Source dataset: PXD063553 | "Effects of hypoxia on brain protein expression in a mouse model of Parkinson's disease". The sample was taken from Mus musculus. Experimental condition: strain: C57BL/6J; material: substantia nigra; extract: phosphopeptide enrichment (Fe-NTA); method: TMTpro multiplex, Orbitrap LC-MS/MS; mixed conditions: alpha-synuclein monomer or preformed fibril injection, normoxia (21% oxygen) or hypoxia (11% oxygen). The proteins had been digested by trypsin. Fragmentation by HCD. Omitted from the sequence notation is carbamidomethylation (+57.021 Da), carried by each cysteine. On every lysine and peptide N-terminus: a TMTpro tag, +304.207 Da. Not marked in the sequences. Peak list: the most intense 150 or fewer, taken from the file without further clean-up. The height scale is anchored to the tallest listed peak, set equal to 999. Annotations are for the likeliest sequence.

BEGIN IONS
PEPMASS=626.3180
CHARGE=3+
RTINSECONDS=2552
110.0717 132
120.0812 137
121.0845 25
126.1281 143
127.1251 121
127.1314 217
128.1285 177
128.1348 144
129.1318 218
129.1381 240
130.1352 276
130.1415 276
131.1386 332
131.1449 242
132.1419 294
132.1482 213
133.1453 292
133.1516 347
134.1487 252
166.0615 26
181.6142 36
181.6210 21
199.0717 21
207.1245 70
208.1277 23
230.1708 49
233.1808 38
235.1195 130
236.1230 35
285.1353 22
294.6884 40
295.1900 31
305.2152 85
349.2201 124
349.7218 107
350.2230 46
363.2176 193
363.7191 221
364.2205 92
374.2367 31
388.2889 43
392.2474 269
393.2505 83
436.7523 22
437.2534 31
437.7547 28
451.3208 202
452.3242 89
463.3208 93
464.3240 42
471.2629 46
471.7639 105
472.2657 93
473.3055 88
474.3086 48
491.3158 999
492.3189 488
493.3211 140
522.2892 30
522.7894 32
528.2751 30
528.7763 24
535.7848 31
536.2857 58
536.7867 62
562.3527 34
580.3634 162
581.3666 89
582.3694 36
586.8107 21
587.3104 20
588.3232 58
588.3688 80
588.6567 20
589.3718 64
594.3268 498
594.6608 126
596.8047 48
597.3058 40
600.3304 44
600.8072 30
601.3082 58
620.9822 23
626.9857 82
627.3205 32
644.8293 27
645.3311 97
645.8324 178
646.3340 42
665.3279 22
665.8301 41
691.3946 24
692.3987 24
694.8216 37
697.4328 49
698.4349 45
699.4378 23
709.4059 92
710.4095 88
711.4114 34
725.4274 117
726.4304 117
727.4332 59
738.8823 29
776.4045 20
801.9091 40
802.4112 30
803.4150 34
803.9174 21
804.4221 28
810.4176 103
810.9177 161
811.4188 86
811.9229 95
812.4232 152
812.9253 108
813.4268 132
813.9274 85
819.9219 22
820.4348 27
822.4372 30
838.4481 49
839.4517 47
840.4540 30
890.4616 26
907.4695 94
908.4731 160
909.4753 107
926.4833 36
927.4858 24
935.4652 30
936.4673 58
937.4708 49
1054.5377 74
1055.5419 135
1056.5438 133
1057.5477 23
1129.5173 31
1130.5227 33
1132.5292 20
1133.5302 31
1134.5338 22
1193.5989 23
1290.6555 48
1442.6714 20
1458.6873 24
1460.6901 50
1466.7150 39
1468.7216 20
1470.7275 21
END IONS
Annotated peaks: 451.3208 y1 +K, 580.3634 y2 +E, 709.4059 y3 +E, 838.4481 y4 +E, 392.2474 b1 +S, 491.3158 b2 +V, 588.3688 b3 +P, 725.4274 b4 +H, 363.2176 b4^2, 436.7523 b5^2 +F, 562.3527 y2-H2O, 691.3946 y3-H2O, 820.4348 y4-H2O, 907.4695 y5-H3PO4, 1054.5377 y6-H3PO4, 644.8293 y8-H3PO4^2, 473.3055 b2-H2O, 471.2629 b6-H3PO4^2, 535.7848 b7-H3PO4^2, 463.3208 a2, 697.4328 a4, 207.1245 internal-PH-CO, 235.1195 internal-PH, 285.1353 internal-HF, 110.0717 immonium H, 120.0812 immonium F, 305.2152 cleaved tag, 126.1281 reporter ion, 127.1251 reporter ion, 127.1314 reporter ion, 128.1285 reporter ion, 128.1348 reporter ion, 129.1318 reporter ion, 129.1381 reporter ion, 130.1352 reporter ion, 130.1415 reporter ion, 131.1386 reporter ion, 131.1449 reporter ion, 132.1419 reporter ion, 132.1482 reporter ion, 133.1453 reporter ion, 133.1516 reporter ion, 134.1487 reporter ion, 121.0845 immonium F+i, 208.1277 internal-PH-CO+i, 236.1230 internal-PH+i, 393.2505 b1+i, 452.3242 y1+i, 464.3240 a2+i, 474.3086 b2-H2O+i, 492.3189 b2+i, 493.3211 b2+2i, 581.3666 y2+i, 582.3694 y2+2i, 589.3718 b3+i, 839.4517 y4+i, 840.4540 y4+2i
Ranking: {"SVPHFS[Phospho]EEEK": "firm"}
Mods: phosphorylation on S6 | Formula: C68[13C]14H128N15[15N]4O28P | Monoisotopic mass: 1875.9265 Da | Share of listed intensity explained: 60% | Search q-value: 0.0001 | Protein's organism: Mus musculus | Measured neutral mass: 1875.932 Da | Order not fixed by the main ion series: none